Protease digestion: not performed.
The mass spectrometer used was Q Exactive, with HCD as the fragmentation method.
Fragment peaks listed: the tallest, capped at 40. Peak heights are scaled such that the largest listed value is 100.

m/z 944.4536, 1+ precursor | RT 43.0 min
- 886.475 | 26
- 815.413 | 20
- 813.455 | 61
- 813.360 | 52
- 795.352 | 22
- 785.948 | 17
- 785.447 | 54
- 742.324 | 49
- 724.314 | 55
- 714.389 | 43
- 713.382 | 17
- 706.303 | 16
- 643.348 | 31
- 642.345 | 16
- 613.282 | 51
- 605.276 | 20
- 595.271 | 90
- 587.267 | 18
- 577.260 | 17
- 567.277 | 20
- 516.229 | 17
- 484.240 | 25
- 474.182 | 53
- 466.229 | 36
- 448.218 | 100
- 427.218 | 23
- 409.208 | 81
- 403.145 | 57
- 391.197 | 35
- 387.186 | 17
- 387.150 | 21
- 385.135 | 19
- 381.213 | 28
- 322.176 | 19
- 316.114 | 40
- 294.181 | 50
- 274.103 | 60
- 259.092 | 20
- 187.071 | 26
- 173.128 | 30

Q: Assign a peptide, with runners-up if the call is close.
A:
1. EPLSGEEAL | high

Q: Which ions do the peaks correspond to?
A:
mz,ion
274.103,int. SGE
316.114,int. GEE
387.150,int. GEEA
387.186,int. LSGE
403.145,int. SGEE
409.208,b4-H2O
427.218,b4
466.229,b5-H2O
484.240,b5
587.267,y6-H2O
595.271,b6-H2O
605.276,y6
613.282,b6
724.314,b7-H2O
742.324,b7
795.352,b8-H2O
813.360,b8
815.413,y8

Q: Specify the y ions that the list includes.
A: y6 and y8.

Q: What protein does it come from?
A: Cohesin subunit SA-2 (STAG2, Q8N3U4), residues 505 to 513.